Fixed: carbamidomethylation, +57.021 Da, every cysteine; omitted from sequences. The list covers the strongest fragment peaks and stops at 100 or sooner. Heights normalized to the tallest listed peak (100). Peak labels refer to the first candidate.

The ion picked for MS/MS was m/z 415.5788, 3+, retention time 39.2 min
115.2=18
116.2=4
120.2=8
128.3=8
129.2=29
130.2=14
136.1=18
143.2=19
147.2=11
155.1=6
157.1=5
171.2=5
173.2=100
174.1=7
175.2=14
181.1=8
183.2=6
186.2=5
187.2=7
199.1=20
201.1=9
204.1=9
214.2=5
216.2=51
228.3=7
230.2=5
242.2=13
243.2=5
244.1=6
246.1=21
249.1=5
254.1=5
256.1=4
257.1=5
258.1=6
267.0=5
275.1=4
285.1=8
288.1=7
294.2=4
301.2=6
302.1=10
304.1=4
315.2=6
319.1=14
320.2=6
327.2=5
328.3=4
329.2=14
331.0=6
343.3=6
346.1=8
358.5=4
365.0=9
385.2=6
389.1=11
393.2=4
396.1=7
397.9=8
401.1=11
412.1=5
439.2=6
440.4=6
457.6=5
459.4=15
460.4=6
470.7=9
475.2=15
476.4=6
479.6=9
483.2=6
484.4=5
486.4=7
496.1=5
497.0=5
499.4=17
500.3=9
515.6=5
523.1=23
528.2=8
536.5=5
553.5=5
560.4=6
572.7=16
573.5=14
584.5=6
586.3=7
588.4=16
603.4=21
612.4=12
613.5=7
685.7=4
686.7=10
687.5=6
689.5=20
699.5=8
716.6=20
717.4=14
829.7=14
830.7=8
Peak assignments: 129.2 -> y1-18 | 147.2 -> y1 | 173.2 -> a2 | 201.1 -> b2 | 204.1 -> y2 | 288.1 -> b3 | 329.2 -> y4-17 | 475.2 -> y5 | 479.6 -> y9^2 | 523.1 -> y10^2 | 572.7 -> y11^2 | 603.4 -> y6 | 716.6 -> y7 | 829.7 -> y8 | 830.7 -> y8 13C
ID: TVSQILKEAAGK
Confidence in the match: 99%
Not ruled out: none
Mods: none; Precursor mass error: +0.8 ppm; Intensity explained: 29%; Backbone bonds with an ion: 9 of 11; Taxon: Methylorubrum extorquens; Order taken from the database: E8-A10

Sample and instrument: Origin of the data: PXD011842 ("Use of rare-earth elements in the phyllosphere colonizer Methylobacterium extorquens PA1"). Organism of origin: Methylorubrum extorquens PA1. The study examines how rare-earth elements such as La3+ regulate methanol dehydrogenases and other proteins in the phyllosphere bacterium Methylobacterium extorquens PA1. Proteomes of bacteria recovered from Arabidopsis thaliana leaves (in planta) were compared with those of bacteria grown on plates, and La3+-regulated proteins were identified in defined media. Protease for the digest: trypsin. Instrument = Orbitrap Fusion; fragmentation = HCD. The fragment scans are low resolution (about ±0.5 m/z).